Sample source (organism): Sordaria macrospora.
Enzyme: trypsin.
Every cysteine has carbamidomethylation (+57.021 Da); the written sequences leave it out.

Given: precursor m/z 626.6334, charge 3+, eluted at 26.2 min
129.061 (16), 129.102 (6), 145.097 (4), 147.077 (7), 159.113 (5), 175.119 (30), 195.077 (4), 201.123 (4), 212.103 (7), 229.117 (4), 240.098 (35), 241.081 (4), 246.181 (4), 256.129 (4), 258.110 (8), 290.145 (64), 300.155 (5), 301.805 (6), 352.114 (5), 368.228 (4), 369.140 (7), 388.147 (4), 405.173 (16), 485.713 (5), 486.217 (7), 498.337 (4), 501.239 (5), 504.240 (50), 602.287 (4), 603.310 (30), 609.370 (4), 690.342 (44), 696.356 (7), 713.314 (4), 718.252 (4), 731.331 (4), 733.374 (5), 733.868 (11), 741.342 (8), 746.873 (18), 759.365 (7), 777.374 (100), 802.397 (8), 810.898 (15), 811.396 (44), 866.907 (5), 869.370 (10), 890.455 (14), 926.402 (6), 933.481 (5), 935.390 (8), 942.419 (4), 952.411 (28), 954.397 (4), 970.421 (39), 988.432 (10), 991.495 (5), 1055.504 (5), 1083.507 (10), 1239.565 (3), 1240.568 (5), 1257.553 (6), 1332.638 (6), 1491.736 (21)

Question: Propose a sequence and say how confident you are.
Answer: EQETNRETISSVVDDR
Chance of being right: 99%

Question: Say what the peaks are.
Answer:
175.12	y1
201.12	IS internal
240.10	b2-H2O
241.08	b2-NH3
258.11	b2
290.15	y2
369.14	b3-H2O
388.15	y3-NH3
405.17	y3
485.71	b8-H2O(2+)
501.24	ETNR internal
504.24	y4
603.31	y5
690.34	y6
759.37	y7-H2O
777.37	y7
810.90	y14(2+)
869.37	b7-H2O
890.46	y8
970.42	b8-H2O
988.43	b8
991.50	y9
1083.51	b9-H2O
1491.74	y13

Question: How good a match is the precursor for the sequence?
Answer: The calculated m/z comes out at 626.6327, for an error of +1.1 ppm.

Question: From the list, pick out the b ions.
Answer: b2 and b8.